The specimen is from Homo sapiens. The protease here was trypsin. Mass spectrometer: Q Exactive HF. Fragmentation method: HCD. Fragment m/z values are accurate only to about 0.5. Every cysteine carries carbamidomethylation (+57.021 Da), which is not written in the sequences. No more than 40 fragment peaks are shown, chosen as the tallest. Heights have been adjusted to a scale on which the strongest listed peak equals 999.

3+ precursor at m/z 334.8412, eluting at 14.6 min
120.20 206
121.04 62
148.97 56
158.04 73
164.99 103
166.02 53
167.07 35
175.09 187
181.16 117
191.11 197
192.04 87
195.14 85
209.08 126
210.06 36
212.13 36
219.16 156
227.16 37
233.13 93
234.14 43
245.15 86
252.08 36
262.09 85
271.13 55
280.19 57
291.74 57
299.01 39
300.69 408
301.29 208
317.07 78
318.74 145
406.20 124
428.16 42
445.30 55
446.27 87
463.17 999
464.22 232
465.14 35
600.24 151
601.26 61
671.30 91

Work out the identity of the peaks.
- 175.09: y1
- 262.09: y2
- 406.20: y4
- 463.17: y5
- 600.24: y6
- 300.69: y6 2+
- 671.30: y7
- 158.04: y1-NH3
- 245.15: y2-NH3
- 318.74: b7-H2O 2+
- 233.13: a2
- 464.22: y5 M+1
- 601.26: y6 M+1

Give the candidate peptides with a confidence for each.
LFAAHGGSSR [0.99]

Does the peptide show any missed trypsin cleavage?
There are none.